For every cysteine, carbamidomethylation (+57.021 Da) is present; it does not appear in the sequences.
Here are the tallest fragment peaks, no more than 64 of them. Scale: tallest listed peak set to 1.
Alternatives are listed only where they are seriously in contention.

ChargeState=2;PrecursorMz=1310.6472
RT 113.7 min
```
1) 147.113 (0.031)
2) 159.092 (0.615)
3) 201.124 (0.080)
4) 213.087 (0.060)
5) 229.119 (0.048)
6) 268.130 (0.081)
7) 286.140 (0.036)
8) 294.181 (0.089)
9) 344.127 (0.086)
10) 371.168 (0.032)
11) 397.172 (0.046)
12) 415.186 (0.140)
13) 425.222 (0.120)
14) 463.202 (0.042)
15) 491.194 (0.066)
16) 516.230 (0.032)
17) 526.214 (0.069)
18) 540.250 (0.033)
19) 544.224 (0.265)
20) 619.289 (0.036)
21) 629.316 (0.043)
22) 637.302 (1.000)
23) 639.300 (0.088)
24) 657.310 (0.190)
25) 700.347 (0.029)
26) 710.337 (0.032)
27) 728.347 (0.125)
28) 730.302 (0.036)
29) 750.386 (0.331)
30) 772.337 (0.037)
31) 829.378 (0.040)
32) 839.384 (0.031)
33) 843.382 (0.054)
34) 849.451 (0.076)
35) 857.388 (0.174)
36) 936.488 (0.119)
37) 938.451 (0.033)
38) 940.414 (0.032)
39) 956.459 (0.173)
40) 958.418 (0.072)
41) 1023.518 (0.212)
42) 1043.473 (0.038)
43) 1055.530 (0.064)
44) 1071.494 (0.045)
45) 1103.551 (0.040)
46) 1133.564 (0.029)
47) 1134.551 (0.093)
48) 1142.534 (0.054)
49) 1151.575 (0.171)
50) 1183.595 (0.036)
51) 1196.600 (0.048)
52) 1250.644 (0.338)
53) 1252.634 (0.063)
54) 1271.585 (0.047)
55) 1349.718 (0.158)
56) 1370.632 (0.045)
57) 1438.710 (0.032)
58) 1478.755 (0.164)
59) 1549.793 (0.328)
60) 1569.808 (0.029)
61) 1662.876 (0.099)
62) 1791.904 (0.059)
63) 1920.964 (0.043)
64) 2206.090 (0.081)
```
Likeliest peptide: DIWPSTEEIAEVVQSSVLPDMFK (high, 99%)
Formula: C118H182N26O39S
Monoisotopic mass: 2619.2778 Da
Residues whose order the peaks leave open: D1-I2, P4-T6
Fragment assignments: [(147.113, "y_1"), (294.181, "y_2"), (425.222, "y_3"), (540.250, "y_4"), (637.302, "y_5"), (750.386, "y_6"), (849.451, "y_7"), (936.488, "y_8"), (1023.518, "y_9"), (1151.575, "y_10"), (1250.644, "y_11"), (1349.718, "y_12"), (1478.755, "y_13"), (1549.793, "y_14"), (1662.876, "y_15"), (1791.904, "y_16"), (1920.964, "y_17"), (2206.090, "y_20"), (1103.551, "y_20^2"), (1196.600, "y_21^2"), (229.119, "b_2"), (829.378, "b_7"), (958.418, "b_8"), (1071.494, "b_9"), (1142.534, "b_10"), (1271.585, "b_11"), (1370.632, "b_12"), (619.289, "y_5-H2O"), (1133.564, "y_10-H2O"), (1134.551, "y_10-NH3"), (940.414, "b_8-H2O"), (201.124, "a_2"), (213.087, "int PD"), (268.130, "int PST-H2O"), (286.140, "int PST"), (344.127, "int PDM"), (371.168, "int WPS"), (415.186, "int PSTE"), (491.194, "int PDMF"), (544.224, "int PSTEE"), (657.310, "int PSTEEI"), (159.092, "imm W")]

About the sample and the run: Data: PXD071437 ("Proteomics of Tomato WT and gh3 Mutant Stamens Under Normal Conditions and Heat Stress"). Origin (species): Solanum lycopersicum. Recorded for this sample: strain: Micro-Tom; material: stamens from 10 mm floral buds. Proteins were cut into peptides with trypsin. The instrument was Q Exactive.